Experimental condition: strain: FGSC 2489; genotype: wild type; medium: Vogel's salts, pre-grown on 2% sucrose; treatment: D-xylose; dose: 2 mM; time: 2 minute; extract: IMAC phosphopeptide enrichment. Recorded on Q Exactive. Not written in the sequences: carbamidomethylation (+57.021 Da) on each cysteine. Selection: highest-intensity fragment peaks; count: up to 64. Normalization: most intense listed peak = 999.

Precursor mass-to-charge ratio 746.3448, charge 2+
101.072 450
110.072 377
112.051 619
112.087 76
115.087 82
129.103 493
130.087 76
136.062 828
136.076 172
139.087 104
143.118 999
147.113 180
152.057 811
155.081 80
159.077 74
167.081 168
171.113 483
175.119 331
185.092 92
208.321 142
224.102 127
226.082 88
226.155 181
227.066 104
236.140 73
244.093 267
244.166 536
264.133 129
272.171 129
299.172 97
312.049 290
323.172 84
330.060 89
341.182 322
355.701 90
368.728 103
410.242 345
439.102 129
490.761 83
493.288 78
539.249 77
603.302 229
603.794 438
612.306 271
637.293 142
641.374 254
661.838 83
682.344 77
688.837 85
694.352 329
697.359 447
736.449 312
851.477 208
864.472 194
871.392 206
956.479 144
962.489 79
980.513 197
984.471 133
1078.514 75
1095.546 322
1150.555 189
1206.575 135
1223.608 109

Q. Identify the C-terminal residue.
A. Lysine, K.

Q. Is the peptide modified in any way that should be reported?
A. Yes. On the peptide: phosphorylation on S11.

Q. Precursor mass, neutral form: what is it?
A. A neutral mass of 1490.675 Da follows from (m/z − 1.00728) × 2.

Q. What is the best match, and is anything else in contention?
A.
1. AVQDEDGRLPS(ph)PK	very high, 99%

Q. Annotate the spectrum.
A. 147.113 (y1), 244.166 (y2), 171.113 (b2), 299.172 (b3), 871.392 (b8), 984.471 (b9), 129.103 (y1-H2O), 130.087 (y1-NH3), 226.155 (y2-H2O), 410.242 (y4-H3PO4), 736.449 (y7-H3PO4), 368.728 (y7-H3PO4(2+)), 851.477 (y8-H3PO4), 980.513 (y9-H3PO4), 490.761 (y9-H3PO4(2+)), 1095.546 (y10-H3PO4), 1223.608 (y11-H3PO4), 612.306 (y11-H3PO4(2+)), 661.838 (y12-H3PO4(2+)), 1150.555 (b11-H3PO4), 143.118 (a2), 956.479 (a9), 697.359 (precursor-H3PO4(2+)), 101.072 (immonium Q), 112.087 (immonium R-NH3)

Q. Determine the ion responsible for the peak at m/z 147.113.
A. Assignment for m/z 147.113: y1, i.e. the last residue (K), charge 1+.

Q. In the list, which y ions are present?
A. y1 and y2.

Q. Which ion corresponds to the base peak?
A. That's a2 at m/z 143.118, in other words the first 2 residues (AV), charge 1+, minus CO.

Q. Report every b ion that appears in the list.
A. b2, b3, b8 and b9.